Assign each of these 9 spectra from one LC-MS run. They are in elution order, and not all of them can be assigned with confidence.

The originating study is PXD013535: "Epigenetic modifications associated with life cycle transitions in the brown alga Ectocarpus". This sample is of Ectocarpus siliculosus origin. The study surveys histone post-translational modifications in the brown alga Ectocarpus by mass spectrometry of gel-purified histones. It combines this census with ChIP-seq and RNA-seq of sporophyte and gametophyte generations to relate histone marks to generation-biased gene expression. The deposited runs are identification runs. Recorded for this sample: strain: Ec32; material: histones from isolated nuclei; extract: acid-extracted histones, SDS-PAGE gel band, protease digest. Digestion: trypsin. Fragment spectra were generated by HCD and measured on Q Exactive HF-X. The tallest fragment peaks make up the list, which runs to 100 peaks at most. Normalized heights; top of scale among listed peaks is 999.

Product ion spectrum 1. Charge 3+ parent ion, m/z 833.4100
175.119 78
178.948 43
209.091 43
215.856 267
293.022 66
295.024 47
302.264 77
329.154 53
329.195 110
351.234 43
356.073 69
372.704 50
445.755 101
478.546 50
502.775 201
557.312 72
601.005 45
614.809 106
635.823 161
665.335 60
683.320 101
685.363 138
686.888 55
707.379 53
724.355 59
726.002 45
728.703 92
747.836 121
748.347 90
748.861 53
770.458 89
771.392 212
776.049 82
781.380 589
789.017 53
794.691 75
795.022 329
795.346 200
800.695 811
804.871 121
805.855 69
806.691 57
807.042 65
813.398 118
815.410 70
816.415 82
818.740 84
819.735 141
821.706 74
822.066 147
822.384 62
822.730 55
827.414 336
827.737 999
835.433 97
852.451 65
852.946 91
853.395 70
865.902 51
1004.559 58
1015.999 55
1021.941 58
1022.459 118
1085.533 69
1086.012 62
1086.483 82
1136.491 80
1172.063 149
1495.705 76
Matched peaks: 175.119 -> y1 +R, 329.195 -> y3 +PG, 445.755 -> y9^2, 1004.559 -> y11 +GG, 502.775 -> y11^2, 635.823 -> y13^2 +HE, 852.451 -> y17^2, 771.392 -> y22^3, 795.346 -> b7, 1086.483 -> b10 +PGH, 614.809 -> b11^2 +K(me), 683.320 -> b12^2 +H, 747.836 -> b13^2 +E, 804.871 -> b15^2 +GG, 853.395 -> b16^2 +P, 1085.533 -> b21^2, 827.414 -> precursor-18^3, 827.737 -> precursor-17^3, 852.946 -> y17^2 isotope
Possible sequences:
* GEEEHGRPGHK(me)HEGGPPPGGRPGR	0.40
Observed mass: 2497.208 Da

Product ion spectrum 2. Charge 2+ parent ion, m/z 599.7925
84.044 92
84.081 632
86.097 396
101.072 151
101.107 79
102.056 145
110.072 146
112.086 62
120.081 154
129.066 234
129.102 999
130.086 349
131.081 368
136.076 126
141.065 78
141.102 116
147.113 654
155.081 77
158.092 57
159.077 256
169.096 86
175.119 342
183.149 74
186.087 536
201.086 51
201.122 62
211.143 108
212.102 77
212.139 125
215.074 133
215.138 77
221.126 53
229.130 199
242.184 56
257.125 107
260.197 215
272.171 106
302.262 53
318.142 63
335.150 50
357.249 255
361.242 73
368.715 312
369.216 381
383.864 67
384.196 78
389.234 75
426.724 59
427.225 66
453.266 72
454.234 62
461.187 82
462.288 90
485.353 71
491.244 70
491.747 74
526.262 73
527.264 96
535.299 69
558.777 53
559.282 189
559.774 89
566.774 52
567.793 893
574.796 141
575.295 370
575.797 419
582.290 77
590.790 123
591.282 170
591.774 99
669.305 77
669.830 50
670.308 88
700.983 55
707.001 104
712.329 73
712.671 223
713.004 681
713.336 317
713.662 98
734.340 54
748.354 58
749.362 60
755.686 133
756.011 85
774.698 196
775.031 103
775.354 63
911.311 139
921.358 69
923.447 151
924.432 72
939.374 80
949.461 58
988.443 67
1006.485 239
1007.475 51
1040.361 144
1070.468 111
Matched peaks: 147.113 -> y1 +K, 260.197 -> y2 +L, 361.242 -> y3 +T, 462.288 -> y4 +T, 923.447 -> y7 +NW(diox)E, 1070.468 -> y8 +M(ox), 939.374 -> b7, 129.102 -> y1-18, 130.086 -> y1-17, 242.184 -> y2-18, 212.139 -> b2-64, 921.358 -> b7-18, 461.187 -> b7-18^2, 101.107 -> a1, 567.793 -> precursor-64^2, 590.790 -> precursor-18^2, 591.282 -> precursor-17^2, 84.044 -> Imm-E-18, 84.081 -> Imm-K-17, 86.097 -> Imm-L/I, 102.056 -> Imm-E
Possible sequences:
* KM(ox)NW(diox)ETTLK	0.70
Observed mass: 1197.570 Da

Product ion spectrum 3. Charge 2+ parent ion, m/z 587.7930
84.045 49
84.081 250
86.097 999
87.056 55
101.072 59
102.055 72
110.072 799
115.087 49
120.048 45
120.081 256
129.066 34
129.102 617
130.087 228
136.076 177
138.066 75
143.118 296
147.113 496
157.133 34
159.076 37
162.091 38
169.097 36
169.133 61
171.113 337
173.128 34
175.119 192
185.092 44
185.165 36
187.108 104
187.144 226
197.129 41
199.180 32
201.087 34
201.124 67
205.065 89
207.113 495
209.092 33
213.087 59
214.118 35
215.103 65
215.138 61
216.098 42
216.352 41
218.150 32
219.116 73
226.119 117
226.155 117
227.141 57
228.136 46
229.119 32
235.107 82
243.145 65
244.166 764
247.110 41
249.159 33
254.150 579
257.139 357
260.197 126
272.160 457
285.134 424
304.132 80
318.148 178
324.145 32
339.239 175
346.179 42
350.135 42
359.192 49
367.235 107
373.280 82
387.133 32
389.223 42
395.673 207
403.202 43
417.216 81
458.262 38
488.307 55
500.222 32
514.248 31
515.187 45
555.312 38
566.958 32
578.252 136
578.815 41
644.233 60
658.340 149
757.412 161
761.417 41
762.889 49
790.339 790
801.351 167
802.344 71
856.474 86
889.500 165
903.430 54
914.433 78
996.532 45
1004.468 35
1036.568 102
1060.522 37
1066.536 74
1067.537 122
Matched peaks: 147.113 -> y1 +K, 790.339 -> y6, 395.673 -> y6^2, 903.430 -> y7 +I, 1004.468 -> y8 +T, 171.113 -> b2 +GL, 272.160 -> b3 +T, 129.102 -> y1-18, 130.087 -> y1-17, 254.150 -> b3-18, 367.235 -> b4-18, 143.118 -> a2, 244.166 -> a3, 644.233 -> int. PDC(cam)QE(me), 84.045 -> Imm-Q-17, 84.081 -> Imm-K-17, 86.097 -> Imm-L/I, 101.072 -> Imm-Q
Possible sequences:
* GLTIPDC(cam)QE(me)K	0.85
Protein match: Citrate synthase (Esi_0292_0040, D8LKC6)
Protein's organism: Ectocarpus siliculosus
Observed mass: 1173.571 Da
Order not shown by the fragments: G1-L2, P5-E9

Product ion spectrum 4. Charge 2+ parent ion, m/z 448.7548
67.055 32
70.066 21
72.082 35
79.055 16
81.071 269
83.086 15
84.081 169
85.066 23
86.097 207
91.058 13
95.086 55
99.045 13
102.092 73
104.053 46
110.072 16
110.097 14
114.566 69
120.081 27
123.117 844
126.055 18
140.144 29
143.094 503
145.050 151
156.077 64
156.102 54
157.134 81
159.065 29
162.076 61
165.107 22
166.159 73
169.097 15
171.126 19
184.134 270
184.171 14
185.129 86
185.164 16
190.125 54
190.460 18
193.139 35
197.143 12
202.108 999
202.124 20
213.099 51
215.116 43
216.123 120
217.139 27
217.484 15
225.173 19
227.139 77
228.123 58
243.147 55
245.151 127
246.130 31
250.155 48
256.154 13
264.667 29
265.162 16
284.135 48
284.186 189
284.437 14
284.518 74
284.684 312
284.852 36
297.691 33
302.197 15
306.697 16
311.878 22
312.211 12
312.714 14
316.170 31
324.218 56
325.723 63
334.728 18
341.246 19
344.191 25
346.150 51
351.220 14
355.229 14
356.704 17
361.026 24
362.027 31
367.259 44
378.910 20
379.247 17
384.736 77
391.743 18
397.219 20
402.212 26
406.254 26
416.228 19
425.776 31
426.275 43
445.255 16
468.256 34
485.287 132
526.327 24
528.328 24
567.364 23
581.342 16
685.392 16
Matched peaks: 156.077 -> y1 +H, 213.099 -> y2 +G, 284.135 -> y3 +A, 397.219 -> y4 +I, 468.256 -> y5 +A, 581.342 -> y6 +L, 185.129 -> b2 +IA, 316.170 -> b3 +M, 157.134 -> a2, 86.097 -> Imm-L/I, 104.053 -> Imm-M, 110.072 -> Imm-H
Possible sequences:
* IAMLAIAGH	0.90
Observed mass: 895.495 Da
Specificity: one end was not made by the enzyme
Order not shown by the fragments: I1-A2

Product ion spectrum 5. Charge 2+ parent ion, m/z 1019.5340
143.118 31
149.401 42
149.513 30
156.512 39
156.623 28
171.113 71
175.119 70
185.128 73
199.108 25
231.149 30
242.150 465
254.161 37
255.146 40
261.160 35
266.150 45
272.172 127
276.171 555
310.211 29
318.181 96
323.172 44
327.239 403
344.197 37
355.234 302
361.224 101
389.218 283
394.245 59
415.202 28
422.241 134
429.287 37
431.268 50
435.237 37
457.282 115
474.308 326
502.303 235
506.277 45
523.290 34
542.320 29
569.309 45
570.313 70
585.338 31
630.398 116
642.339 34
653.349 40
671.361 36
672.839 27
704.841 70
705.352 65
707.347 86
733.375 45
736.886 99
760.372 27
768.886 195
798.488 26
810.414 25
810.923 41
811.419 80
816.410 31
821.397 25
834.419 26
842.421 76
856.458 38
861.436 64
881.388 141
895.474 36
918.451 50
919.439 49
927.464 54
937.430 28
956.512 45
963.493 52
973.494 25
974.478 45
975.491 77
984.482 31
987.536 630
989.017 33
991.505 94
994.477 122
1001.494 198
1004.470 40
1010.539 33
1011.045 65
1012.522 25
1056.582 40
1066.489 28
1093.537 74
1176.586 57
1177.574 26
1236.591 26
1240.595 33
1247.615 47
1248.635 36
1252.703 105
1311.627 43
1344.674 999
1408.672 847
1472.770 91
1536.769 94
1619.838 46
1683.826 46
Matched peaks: 175.119 -> y1 +R, 272.172 -> y2 +P, 435.237 -> y3 +Y, 506.277 -> y4 +A, 707.347 -> y7 +GGS, 881.388 -> y8 +C(pam), 994.477 -> y9 +I, 1093.537 -> y10 +V, 1311.627 -> y12 +AM(ox), 1408.672 -> y13 +P, 704.841 -> y13^2, 1536.769 -> y14 +K, 768.886 -> y14^2, 1683.826 -> y15 +F, 842.421 -> y15^2, 185.128 -> b2 +LA, 242.150 -> b3 +G, 355.234 -> b4 +L, 502.303 -> b5 +F, 630.398 -> b6 +K, 798.488 -> b8 +PA, 254.161 -> y2-18, 255.146 -> y2-17, 1176.586 -> y11-64, 1247.615 -> y12-64, 1344.674 -> y13-64, 672.839 -> y13-64^2, 1472.770 -> y14-64, 736.886 -> y14-64^2, 760.372 -> y14-17^2, 1619.838 -> y15-64, 327.239 -> a4, 474.308 -> a5, 987.536 -> precursor-64^2, 318.181 -> int. GLF, 389.218 -> int. AGLF, 415.202 -> int. PAM(ox)V
Possible sequences:
* LAGLFKPAM(ox)VIC(pam)GGSAYPR	0.90
Protein match: Serine hydroxymethyltransferase (SHMT2, D8LFD6)
Protein's organism: Ectocarpus siliculosus
Observed mass: 2037.053 Da
Order not shown by the fragments: L1-A2, G13-S15

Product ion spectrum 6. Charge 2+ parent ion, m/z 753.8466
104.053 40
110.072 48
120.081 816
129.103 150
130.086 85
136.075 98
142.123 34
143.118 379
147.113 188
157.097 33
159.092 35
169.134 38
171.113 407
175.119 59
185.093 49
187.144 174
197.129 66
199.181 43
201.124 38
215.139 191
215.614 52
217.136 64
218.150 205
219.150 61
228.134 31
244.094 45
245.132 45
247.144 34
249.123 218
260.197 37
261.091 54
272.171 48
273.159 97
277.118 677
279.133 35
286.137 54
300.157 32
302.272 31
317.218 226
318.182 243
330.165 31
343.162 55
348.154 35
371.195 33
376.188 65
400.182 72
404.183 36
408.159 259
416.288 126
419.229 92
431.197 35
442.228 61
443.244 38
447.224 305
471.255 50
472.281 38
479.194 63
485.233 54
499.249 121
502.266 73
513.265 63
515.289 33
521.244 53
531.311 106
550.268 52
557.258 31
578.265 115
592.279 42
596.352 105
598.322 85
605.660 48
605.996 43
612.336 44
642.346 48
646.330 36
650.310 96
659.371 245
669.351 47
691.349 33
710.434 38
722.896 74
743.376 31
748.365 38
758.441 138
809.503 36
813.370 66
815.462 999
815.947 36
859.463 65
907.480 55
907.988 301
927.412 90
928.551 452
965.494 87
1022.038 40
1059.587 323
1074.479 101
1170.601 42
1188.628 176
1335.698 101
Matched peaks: 175.119 -> y1 +R, 272.171 -> y2 +P, 650.310 -> y5 +GC(pam)F, 813.370 -> y6 +Y, 927.412 -> y7 +N, 1074.479 -> y8 +F, 286.137 -> b3 +GDI, 120.081 -> Imm-F, 136.075 -> Imm-Y
Possible sequences:
* GDIFFNYGC(pam)FPR	0.35
Observed mass: 1505.679 Da

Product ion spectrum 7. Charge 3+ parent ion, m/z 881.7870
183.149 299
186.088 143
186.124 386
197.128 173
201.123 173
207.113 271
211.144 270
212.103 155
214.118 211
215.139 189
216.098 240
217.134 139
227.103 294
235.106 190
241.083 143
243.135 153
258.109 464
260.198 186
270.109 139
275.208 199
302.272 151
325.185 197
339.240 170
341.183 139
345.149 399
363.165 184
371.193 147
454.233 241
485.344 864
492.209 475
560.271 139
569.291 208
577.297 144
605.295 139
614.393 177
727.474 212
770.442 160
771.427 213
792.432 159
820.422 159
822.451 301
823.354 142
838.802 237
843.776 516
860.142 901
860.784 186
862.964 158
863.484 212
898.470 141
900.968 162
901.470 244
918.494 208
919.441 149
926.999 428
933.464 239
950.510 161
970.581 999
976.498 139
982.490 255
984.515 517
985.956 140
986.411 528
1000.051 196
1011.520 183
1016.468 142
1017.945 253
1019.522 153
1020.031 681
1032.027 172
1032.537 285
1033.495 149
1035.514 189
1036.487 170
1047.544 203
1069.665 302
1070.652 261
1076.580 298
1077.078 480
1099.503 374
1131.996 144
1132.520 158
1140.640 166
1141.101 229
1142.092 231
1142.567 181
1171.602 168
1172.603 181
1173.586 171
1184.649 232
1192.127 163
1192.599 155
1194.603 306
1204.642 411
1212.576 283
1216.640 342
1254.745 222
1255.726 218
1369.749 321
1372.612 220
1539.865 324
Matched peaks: 275.208 -> y2 +KK, 485.344 -> y4 +PI, 614.393 -> y5 +E, 727.474 -> y6 +L, 970.581 -> y8 +GW, 1255.726 -> y11 +N(deam)AV, 1369.749 -> y12 +N, 1539.865 -> y14 +GL, 770.442 -> y14^2, 862.964 -> y16^2 +NA, 926.999 -> y18^2 +GA, 984.515 -> y19^2 +D, 1020.031 -> y20^2 +A, 1076.580 -> y21^2 +L, 1141.101 -> y22^2 +E, 235.106 -> b2 +FS, 363.165 -> b3 +Q, 492.209 -> b4 +E, 605.295 -> b5 +L, 918.494 -> y18-17^2, 1011.520 -> y20-17^2, 345.149 -> b3-18, 207.113 -> a2, 577.297 -> a5, 339.240 -> int. PIK, 371.193 -> int. QEL, 1077.078 -> y21^2 isotope
Possible sequences:
* FSQELADGANAGLNN(deam)AVGWLEPIKK	0.75
* FSQELADGANAGLN(deam)NAVGWLEPIKK	0.20
Protein match: Cytochrome c peroxidase, mitochondrial (Esi_0009_0009, D8LTK5)
Protein's organism: Ectocarpus siliculosus
Observed mass: 2642.339 Da

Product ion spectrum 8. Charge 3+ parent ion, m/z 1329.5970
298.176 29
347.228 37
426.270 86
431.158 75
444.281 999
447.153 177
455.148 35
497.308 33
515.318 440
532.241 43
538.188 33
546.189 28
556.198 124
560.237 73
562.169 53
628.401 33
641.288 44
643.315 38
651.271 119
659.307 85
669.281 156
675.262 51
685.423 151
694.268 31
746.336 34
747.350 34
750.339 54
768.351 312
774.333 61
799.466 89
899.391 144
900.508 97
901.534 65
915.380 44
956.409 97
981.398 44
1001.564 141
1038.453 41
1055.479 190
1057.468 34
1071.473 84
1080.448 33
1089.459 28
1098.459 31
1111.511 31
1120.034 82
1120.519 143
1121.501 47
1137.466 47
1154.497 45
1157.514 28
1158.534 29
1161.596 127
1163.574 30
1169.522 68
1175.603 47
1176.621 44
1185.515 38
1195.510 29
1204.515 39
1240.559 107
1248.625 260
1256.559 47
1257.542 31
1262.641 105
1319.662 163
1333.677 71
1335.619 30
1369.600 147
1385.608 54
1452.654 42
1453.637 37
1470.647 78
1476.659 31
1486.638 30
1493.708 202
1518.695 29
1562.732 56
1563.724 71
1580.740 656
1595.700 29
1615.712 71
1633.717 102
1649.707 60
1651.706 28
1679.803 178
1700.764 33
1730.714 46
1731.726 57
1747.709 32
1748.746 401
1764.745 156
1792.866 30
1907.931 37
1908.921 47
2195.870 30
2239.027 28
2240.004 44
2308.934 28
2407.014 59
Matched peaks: 347.228 -> y3 +TVK, 444.281 -> y4 +P, 515.318 -> y5 +A, 628.401 -> y6 +L, 685.423 -> y7 +G, 799.466 -> y8 +N, 900.508 -> y9 +T, 1001.564 -> y10 +T, 1161.596 -> y11 +C(cam), 1248.625 -> y12 +S, 1319.662 -> y13 +A, 1493.708 -> y14 +C(pam), 747.350 -> y14^2, 1580.740 -> y15 +S, 1679.803 -> y16 +V, 1907.931 -> y18 +DL, 2239.027 -> y21 +PSM(ox), 1120.034 -> y21^2, 455.148 -> b4, 556.198 -> b5 +T, 669.281 -> b6 +I, 768.351 -> b7 +V, 899.391 -> b8 +M, 956.409 -> b9 +G, 1055.479 -> b10 +V, 1169.522 -> b11 +N, 1240.559 -> b12 +A, 1369.600 -> b13 +E, 1470.647 -> b14 +T, 1633.717 -> b15 +Y, 1748.746 -> b16 +D, 1154.497 -> b21^2, 2407.014 -> b22 +V, 426.270 -> y4-18, 497.308 -> y5-18, 1562.732 -> y15-18, 1563.724 -> y15-17, 1111.511 -> y21-17^2, 538.188 -> b5-18, 651.271 -> b6-18, 750.339 -> b7-18, 1452.654 -> b14-18, 1453.637 -> b14-17, 1615.712 -> b15-18, 1730.714 -> b16-18, 1731.726 -> b16-17, 1195.510 -> b22-17^2, 641.288 -> a6, 298.176 -> int. PTV, 447.153 -> int. DPSM(ox), 560.237 -> int. PSM(ox)DL, 659.307 -> int. PSM(ox)DLV, 1908.921 -> y18 isotope
Possible sequences:
* DDSHTIVMGVNAETYDPSM(ox)DLVSC(pam)ASC(cam)TTNGLAPTVK	0.85
* DDSHTIVMGVNAETYDP(ox)SMDLVSC(pam)ASC(cam)TTNGLAPTVK	0.05
Protein match: Glyceraldehyde-3-phosphate dehydrogenase (GAP, D7FSU9)
Protein's organism: Ectocarpus siliculosus
Observed mass: 3985.769 Da
Order not shown by the fragments: D1-H4, P17-M19, D20-L21, T35-K37

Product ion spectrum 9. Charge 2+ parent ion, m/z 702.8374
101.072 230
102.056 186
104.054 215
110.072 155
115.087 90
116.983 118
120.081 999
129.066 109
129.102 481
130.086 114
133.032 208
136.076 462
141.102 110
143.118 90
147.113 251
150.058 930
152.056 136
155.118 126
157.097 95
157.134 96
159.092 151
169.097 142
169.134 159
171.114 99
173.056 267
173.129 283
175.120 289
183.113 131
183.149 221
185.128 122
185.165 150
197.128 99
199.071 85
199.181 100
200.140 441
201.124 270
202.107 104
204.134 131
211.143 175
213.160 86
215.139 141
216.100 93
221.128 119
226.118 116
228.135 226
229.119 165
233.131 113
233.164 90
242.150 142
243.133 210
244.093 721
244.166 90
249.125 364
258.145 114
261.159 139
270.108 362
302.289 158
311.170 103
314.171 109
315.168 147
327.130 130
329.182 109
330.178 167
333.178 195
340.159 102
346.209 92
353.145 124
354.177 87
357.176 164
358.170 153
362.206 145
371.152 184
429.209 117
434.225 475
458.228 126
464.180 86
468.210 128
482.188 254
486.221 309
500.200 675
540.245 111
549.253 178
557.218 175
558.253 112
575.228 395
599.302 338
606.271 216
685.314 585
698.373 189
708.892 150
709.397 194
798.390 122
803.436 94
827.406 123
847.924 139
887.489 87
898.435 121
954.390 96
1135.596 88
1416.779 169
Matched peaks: 150.058 -> y1 +M, 249.125 -> y2 +V, 173.056 -> b2 +DG, 244.093 -> b3 +A, 357.176 -> b4 +L, 486.221 -> b5 +E, 599.302 -> b6 +L, 698.373 -> b7 +V, 827.406 -> b8 +E, 468.210 -> b5-18, 216.100 -> a3, 329.182 -> a4, 458.228 -> a5, 102.056 -> Imm-E, 104.054 -> Imm-M
Possible sequences:
* DGALELVEAGGSGVM	0.99
Protein match: Metacaspase (Esi_0024_0077, D8LJ59)
Protein's organism: Ectocarpus siliculosus
Observed mass: 1403.660 Da
Specificity: one end was not made by the enzyme
Order not shown by the fragments: D1-G2, A9-G13